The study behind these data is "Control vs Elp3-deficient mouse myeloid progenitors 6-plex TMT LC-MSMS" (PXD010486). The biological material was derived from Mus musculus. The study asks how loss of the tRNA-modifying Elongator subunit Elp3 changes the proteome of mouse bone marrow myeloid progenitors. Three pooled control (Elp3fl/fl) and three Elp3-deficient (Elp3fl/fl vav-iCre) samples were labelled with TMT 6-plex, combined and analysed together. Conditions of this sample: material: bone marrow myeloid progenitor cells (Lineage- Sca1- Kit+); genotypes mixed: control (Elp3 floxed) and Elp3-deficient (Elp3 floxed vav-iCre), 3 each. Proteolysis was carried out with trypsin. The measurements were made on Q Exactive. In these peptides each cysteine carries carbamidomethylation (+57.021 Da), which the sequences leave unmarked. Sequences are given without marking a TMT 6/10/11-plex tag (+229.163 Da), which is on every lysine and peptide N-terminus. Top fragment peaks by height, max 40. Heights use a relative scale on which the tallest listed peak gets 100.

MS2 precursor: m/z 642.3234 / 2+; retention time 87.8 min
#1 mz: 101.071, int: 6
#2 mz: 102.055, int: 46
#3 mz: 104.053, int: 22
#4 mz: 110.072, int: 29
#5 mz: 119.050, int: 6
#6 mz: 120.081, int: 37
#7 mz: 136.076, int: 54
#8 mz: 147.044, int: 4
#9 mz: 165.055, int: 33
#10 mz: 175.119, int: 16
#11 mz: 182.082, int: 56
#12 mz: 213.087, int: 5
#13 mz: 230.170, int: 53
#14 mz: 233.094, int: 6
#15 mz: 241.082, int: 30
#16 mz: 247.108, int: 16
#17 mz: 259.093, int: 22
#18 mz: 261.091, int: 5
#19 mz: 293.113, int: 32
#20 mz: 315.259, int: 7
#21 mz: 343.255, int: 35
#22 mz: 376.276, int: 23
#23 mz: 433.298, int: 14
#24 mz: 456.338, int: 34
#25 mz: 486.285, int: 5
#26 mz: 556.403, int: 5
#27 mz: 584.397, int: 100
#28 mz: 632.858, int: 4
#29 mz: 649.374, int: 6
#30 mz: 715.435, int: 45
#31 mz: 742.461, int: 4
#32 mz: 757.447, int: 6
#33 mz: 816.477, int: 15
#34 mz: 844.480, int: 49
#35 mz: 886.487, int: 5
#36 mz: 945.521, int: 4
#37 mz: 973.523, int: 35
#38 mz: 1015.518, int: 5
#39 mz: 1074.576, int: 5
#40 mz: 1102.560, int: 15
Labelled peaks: y1 +Y 182.082 | b1 +I 343.255 | b2 +L 456.338 | b3 +Q 584.397 | b4 +M 715.435 | b5 +E 844.480 | b6 +E 973.523 | b7 +E 1102.560 | y2-18 293.113 | a1 315.259 | a3 556.403 | a7 1074.576 | int(ME-28) 233.094 | int(EE-18) 241.082 | int(EE) 259.093 | int(ME) 261.091 | imm Q 101.071 | imm E 102.055 | imm M 104.053 | imm Y 136.076 | tag ion 230.170
Peptide candidates:
1. ILQMEEEY - 0.99
Elemental formula: C54[13C]4H91N10[15N]O19S
Monoisotopic mass: 1282.6318 Da
From protein: T-complex protein 1 subunit gamma (Cct3, P80318)
Location: 267-274
Protein's organism: Mus musculus
Residues the ladder does not order: none